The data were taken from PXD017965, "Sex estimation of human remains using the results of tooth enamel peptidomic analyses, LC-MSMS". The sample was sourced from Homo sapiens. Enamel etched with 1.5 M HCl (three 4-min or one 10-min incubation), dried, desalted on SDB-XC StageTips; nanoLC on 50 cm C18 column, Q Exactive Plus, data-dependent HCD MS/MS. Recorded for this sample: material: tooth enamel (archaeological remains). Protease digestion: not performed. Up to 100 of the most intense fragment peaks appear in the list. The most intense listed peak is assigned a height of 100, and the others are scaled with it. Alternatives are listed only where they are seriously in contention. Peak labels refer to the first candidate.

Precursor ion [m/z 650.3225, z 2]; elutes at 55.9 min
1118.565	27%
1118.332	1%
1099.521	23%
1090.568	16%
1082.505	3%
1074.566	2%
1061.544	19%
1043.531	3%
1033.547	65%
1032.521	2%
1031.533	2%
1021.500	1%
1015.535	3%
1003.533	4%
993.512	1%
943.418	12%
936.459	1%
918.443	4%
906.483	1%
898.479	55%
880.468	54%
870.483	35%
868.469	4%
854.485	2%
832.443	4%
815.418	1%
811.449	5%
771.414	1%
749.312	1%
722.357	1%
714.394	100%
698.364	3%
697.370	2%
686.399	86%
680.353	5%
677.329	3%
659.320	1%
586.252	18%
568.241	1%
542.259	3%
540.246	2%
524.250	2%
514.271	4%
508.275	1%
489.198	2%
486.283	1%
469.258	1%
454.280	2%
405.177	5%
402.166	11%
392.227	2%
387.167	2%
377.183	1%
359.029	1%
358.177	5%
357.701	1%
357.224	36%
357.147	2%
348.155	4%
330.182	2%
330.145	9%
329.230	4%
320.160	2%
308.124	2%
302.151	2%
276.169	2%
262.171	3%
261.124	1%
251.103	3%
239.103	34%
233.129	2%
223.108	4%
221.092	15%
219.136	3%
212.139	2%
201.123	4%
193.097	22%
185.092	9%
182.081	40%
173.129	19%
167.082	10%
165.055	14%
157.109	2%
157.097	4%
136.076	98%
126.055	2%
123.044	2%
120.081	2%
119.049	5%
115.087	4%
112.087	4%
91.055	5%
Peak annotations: {"R-NH3 immonium": 112.09, "Y immonium": 136.08, "internal PS-CO": 157.10, "internal PS-H2O": 167.08, "a2+": 173.13, "y1+": 182.08, "internal PS": 185.09, "b2+": 201.12, "y2-H2O+": 221.09, "internal SY-CO": 223.11, "internal PY-CO": 233.13, "y2+": 239.10, "internal SY": 251.10, "internal PY": 261.12, "b5++": 276.17, "internal SYG": 308.12, "a3+": 329.23, "internal YPS-H2O": 330.15, "internal YPS": 348.16, "b3+": 357.22, "b6++": 357.70, "internal PPY": 358.18, "y3+": 402.17, "internal PSYG": 405.18, "b4+": 454.28, "y4+": 489.20, "internal PPYPS": 542.26, "y5-H2O+": 568.24, "y5+": 586.25, "a6+": 686.40, "b6-NH3+": 697.37, "b6+": 714.39, "y6+": 749.31, "b7+": 811.45, "a8+": 870.48, "b8-H2O+": 880.47, "b8+": 898.48, "y8+": 943.42, "a9+": 1033.55, "b9-H2O+": 1043.53, "b9+": 1061.54, "y9-NH3+": 1082.51, "a10+": 1090.57, "y9+": 1099.52, "b10+": 1118.57}
Shortlist:
* SIRPPYPSYGY, secure
Modified residues: none
Formula: C62H86N14O17
Calculated mass: 1298.6295 Da
Share of listed intensity explained: 86%
Cleavages seen: 9 of 10
Measured neutral mass: 1298.630 Da
Stretches of unproven order: S1-I2